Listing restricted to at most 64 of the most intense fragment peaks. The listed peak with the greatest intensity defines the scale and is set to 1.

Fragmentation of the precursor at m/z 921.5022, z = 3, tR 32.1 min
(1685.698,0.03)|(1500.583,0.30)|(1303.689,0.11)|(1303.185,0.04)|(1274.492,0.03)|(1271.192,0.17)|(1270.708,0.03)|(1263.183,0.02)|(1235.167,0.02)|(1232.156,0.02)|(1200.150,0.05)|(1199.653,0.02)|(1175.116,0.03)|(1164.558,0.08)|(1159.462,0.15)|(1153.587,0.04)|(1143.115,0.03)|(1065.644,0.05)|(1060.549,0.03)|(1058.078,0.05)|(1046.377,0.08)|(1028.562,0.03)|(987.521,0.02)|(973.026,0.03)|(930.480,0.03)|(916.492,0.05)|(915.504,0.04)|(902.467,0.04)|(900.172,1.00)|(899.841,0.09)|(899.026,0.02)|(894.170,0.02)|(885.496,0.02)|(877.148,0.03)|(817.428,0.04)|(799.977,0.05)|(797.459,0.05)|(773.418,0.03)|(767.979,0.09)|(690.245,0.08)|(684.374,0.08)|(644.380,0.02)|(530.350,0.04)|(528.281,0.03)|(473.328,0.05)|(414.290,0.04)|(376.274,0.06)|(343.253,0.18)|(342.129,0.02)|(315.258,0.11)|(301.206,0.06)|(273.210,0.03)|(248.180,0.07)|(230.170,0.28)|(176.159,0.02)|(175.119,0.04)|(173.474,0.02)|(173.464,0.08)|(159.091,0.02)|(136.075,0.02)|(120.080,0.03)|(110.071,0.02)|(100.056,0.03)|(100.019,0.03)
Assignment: [TMT6plex]-ALTEEEFDTLVRPELM[Oxidation]IGPK[TMT6plex]
Probability correct: 99%
Chemical formula: C118[13C]8H206N26[15N]2O38S
Calculated monoisotopic mass: 2761.4978 Da
Matched intensity: 47%
Protein: fumarate hydratase (CTHT_0012530, G0S168)
Protein positions: 521-540
Organism: Chaetomium thermophilum
Observed mass: 2761.485 Da
Ions assigned: 120.080 F immonium, 230.170 whole tag, 273.210 a1, 301.206 b1, 376.274 y1, 414.290 b2, 473.328 y2, 530.350 y3, 644.380 b4, 767.979 y12-CH4SO^2, 773.418 b5, 799.977 y12^2, 817.428 b12^2, 900.172 prec-CH4SO^3, 902.467 b6, 915.504 prec-H2O^3, 930.480 b14^2, 1060.549 b16^2, 1065.644 y8-CH4SO, 1143.115 y18-CH4SO^2, 1164.558 b8, 1175.116 y18^2

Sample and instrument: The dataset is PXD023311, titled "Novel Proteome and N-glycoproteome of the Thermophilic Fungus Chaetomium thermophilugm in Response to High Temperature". Derived from Thermochaetoides thermophila. Sample details: strain: CGMCC 3.17990; material: mycelium; medium: CCM medium; time: 3 days growth; temperature: 30, 50 and 55 °C mixed in one TMT set; fraction: 18. Cleaved with trypsin. Data were collected with HCD fragmentation on Q Exactive Plus.